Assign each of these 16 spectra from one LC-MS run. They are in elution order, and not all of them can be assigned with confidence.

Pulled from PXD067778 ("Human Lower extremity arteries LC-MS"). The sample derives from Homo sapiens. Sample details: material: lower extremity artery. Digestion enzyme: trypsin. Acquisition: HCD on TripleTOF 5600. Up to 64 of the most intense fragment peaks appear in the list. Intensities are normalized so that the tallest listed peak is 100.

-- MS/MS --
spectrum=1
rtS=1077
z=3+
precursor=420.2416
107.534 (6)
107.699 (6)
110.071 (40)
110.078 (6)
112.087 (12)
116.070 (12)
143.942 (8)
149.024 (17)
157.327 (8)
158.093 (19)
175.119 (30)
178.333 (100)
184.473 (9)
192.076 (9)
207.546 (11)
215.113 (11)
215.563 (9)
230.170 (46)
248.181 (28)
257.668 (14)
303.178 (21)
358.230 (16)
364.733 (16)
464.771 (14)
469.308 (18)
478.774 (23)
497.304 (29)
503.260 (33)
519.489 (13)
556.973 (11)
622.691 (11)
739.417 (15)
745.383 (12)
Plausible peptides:
1. (tmt)-QRLEAEAGR (0.80)
2. anything else (0.20)
Annotated peaks: intact tag at 230.17; y5 at 503.26; y1 at 175.12; b2-NH3 at 497.30; b6(2+) at 478.77; y3 at 303.18; y1-NH3 at 158.09; b1 at 358.23; b2(2+) at 257.67; imm(R-NH3) at 112.09; y7 at 745.38; y2-NH3 at 215.11

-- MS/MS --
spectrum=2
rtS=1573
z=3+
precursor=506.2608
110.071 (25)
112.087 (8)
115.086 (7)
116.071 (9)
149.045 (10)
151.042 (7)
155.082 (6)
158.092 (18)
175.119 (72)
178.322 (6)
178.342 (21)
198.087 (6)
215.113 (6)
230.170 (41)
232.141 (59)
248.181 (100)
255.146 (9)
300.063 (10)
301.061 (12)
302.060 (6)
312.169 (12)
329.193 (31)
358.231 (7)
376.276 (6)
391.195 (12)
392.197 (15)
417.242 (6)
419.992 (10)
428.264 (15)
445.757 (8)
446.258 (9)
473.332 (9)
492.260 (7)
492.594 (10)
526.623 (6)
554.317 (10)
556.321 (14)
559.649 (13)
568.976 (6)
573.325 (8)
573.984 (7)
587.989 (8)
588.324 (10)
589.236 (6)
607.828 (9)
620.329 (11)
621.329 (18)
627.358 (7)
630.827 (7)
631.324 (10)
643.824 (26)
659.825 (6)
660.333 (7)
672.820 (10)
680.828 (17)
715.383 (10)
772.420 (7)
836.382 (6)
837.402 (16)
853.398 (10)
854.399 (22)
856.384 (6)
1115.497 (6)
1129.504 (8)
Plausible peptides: no confident match

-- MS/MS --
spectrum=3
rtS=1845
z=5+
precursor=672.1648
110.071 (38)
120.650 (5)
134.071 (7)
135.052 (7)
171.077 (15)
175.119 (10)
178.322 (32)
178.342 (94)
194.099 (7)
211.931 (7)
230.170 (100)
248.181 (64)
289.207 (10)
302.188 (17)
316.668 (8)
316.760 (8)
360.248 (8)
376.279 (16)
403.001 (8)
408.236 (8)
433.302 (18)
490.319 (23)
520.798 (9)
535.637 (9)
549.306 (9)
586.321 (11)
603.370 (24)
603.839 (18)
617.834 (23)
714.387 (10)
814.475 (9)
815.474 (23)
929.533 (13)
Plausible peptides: not identified

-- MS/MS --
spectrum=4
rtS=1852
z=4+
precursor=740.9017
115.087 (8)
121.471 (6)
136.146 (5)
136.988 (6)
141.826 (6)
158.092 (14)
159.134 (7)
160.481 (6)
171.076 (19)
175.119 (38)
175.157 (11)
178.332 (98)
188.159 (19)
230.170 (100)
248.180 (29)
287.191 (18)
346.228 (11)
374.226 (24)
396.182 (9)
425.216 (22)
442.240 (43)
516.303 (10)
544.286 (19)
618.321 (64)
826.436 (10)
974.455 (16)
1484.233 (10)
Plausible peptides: no peptide assigned

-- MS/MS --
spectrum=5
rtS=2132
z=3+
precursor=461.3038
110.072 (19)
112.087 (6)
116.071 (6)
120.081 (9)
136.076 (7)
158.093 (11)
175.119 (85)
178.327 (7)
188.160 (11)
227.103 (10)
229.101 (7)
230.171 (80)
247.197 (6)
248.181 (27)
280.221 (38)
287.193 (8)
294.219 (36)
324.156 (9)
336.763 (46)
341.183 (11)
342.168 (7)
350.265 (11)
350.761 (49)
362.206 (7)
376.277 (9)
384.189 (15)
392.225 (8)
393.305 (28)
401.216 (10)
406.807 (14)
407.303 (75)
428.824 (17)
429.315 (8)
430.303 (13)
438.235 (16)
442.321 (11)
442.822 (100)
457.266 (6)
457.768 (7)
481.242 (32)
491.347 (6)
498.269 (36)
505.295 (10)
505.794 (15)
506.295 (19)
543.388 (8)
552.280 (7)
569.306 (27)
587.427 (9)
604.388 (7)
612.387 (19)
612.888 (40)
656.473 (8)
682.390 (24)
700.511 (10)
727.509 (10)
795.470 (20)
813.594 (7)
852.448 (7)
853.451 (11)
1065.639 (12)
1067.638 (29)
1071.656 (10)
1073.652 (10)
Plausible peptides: unidentified

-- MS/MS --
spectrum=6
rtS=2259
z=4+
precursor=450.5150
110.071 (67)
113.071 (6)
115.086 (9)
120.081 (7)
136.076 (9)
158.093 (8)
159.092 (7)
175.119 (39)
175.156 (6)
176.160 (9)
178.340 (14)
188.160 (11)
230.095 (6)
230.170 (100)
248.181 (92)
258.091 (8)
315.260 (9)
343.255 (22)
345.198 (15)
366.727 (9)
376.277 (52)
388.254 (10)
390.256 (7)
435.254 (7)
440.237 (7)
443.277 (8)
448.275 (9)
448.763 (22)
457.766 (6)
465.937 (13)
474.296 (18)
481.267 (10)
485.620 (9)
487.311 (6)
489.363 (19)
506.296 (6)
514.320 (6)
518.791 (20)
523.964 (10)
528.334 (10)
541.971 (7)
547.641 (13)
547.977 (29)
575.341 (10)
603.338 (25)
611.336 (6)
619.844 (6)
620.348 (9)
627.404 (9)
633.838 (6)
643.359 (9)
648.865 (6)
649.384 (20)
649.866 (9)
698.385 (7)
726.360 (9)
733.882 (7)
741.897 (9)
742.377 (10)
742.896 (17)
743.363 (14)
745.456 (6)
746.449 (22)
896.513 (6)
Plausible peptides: unknown

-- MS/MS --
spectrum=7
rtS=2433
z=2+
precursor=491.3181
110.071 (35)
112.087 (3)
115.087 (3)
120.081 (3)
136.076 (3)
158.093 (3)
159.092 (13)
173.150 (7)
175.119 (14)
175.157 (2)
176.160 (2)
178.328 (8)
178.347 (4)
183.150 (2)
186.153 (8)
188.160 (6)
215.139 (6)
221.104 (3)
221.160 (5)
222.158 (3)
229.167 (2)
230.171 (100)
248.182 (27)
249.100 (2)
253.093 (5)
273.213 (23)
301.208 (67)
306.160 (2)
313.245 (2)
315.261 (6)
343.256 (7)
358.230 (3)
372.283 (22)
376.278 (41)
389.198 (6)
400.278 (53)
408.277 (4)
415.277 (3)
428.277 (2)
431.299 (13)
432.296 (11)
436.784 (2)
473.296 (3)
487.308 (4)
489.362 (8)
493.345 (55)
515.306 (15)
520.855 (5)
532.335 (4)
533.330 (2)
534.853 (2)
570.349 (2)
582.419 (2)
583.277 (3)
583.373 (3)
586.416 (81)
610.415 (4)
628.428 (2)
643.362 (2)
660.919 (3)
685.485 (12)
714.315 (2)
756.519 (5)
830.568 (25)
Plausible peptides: unidentified

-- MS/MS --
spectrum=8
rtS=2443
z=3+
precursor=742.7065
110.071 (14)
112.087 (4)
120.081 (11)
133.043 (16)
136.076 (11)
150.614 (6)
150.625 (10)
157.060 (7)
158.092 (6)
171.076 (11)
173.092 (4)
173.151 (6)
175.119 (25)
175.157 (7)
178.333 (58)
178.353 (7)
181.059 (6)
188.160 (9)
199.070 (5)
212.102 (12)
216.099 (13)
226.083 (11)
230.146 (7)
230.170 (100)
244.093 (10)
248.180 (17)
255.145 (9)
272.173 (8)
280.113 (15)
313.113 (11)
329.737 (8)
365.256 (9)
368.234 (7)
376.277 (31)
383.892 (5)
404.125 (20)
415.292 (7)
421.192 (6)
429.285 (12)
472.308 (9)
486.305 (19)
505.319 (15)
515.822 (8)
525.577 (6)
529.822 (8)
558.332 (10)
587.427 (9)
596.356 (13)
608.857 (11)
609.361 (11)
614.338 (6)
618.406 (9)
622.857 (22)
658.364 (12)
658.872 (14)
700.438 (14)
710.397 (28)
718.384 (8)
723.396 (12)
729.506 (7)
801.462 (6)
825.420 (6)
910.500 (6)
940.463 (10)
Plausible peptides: no reliable match

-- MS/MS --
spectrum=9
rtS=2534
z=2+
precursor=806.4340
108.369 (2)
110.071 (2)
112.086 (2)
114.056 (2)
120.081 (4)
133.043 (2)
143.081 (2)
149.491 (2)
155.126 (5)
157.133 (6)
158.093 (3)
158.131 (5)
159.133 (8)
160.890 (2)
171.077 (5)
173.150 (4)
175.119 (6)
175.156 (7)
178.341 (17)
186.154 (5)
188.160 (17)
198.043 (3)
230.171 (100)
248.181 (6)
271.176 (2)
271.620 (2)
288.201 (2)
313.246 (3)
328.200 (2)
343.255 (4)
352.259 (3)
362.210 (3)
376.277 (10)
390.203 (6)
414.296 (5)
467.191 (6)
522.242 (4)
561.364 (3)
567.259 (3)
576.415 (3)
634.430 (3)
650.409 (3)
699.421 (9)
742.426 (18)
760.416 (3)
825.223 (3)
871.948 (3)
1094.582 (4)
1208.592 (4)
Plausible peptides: unknown

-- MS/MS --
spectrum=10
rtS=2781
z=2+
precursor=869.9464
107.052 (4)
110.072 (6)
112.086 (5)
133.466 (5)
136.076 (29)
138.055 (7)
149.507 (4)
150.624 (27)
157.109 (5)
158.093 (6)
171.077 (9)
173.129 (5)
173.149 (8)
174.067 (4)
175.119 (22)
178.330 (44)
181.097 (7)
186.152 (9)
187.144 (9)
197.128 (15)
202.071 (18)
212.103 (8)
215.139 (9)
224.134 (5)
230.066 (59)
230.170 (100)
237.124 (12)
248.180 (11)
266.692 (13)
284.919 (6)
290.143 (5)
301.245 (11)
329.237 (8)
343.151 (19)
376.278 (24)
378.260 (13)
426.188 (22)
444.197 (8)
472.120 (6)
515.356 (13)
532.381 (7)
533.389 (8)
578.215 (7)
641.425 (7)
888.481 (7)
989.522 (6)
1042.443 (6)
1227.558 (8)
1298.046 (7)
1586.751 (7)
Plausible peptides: unknown

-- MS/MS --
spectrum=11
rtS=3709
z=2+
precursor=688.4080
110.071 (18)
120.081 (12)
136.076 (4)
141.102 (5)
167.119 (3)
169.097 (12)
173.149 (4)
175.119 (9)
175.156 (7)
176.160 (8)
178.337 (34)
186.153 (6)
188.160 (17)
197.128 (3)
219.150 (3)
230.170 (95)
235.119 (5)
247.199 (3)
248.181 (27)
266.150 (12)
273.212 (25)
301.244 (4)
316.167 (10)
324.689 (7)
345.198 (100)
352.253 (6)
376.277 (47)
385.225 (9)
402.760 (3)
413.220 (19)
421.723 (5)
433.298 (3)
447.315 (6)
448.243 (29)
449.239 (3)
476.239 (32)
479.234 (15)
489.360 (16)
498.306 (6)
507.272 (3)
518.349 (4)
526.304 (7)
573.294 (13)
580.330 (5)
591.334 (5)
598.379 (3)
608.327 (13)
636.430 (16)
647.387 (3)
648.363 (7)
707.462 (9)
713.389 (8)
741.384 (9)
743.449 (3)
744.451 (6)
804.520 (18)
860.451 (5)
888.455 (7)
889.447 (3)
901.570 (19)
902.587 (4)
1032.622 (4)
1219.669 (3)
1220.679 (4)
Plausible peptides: no peptide assigned
Several fragments fit a peptide of similar m/z: (tmt)-DMPPAFIK(tmt), 2+, precursor 688.91. Ions: y1 at 376.28; b2 at 476.24; y2 at 489.36; b3 at 573.29; y3 at 636.43; y4 at 707.46; b5 at 741.38; y5 at 804.52; y6 at 901.57

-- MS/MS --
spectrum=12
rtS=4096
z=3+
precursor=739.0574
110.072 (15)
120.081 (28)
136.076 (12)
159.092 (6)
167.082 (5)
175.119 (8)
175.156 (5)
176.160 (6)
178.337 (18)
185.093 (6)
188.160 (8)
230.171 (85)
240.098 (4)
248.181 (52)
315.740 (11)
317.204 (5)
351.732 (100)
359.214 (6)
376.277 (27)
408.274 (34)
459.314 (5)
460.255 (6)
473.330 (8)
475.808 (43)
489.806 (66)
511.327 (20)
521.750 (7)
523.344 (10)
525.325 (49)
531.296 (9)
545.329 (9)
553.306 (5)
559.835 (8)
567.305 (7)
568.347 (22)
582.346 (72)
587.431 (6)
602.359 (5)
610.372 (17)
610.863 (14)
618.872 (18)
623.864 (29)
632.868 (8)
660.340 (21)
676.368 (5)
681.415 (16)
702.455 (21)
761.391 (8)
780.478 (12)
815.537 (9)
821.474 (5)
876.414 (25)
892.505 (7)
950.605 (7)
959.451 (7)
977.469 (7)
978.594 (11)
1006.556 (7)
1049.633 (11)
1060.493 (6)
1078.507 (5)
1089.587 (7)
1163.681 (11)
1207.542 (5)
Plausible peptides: no peptide assigned
Several fragments fit a peptide of similar m/z: (tmt)-ETAETDTTEQVVASFK(tmt), 3+, precursor 738.72. Ions: y1 at 376.28; y2 at 523.34; b3 at 531.30; y3 at 610.37; b4 at 660.34; y4 at 681.42; b5 at 761.39; y5 at 780.48; b6 at 876.41; b7 at 977.47; b8 at 1078.51

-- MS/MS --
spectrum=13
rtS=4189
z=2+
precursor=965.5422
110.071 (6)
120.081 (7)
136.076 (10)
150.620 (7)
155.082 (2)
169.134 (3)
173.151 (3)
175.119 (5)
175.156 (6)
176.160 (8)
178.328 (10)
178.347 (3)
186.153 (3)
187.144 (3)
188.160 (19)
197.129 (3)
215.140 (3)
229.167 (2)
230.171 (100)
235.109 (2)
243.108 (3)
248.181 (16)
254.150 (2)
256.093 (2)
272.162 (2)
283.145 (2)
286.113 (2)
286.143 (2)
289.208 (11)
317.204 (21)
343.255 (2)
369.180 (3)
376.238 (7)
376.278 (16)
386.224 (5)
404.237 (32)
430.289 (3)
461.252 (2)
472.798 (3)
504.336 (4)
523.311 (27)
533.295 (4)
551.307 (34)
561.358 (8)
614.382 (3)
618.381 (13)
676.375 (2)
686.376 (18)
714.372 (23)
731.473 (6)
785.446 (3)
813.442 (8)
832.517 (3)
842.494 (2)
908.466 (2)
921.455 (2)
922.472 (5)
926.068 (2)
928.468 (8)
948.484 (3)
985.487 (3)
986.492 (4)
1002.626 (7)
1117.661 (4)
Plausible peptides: no peptide assigned

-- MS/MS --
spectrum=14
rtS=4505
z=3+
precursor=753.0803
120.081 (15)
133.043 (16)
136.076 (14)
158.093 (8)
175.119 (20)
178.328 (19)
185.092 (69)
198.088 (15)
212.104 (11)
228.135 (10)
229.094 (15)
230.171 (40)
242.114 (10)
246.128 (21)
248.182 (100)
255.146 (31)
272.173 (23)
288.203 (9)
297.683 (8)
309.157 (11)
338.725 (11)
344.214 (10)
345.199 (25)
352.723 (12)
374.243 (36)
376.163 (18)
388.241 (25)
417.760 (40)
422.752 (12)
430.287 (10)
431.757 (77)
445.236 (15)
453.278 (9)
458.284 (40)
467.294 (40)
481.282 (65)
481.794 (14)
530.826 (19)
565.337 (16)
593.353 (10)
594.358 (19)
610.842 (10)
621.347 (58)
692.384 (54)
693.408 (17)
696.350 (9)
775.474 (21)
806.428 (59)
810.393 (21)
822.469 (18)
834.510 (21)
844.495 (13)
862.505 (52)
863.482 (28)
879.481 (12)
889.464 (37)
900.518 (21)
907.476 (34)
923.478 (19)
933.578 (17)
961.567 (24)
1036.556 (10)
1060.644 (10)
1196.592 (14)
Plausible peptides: unknown

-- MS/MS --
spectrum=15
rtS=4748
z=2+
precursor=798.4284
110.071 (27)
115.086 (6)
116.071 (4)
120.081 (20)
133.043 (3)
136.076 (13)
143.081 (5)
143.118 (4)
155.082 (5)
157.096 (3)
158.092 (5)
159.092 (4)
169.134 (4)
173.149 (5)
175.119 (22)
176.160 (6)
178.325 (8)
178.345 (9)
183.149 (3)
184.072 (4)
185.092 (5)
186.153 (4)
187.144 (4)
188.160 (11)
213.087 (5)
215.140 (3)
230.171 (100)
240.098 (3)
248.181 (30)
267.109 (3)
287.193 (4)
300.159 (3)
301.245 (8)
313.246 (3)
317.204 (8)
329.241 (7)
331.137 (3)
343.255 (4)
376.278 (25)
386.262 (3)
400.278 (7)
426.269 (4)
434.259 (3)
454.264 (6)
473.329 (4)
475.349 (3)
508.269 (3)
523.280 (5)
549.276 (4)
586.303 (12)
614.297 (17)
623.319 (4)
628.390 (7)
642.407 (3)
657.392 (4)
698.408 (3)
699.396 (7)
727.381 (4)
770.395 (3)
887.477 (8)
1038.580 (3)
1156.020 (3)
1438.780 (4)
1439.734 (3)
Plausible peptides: no confident match

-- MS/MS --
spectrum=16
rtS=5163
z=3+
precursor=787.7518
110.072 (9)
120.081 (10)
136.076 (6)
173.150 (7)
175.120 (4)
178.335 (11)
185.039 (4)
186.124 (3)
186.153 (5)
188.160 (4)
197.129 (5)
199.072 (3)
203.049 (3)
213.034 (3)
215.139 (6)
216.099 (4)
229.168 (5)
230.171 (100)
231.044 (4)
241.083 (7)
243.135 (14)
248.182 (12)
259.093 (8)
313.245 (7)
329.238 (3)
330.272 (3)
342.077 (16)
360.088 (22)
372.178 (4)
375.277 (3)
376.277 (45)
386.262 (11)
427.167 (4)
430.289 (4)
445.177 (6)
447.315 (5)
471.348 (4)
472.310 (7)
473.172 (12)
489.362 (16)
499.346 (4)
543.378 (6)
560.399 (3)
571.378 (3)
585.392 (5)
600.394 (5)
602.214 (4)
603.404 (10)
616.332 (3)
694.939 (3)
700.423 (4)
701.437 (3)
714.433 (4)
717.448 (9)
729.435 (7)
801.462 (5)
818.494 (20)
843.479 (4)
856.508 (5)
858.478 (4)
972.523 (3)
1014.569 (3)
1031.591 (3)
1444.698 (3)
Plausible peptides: no reliable match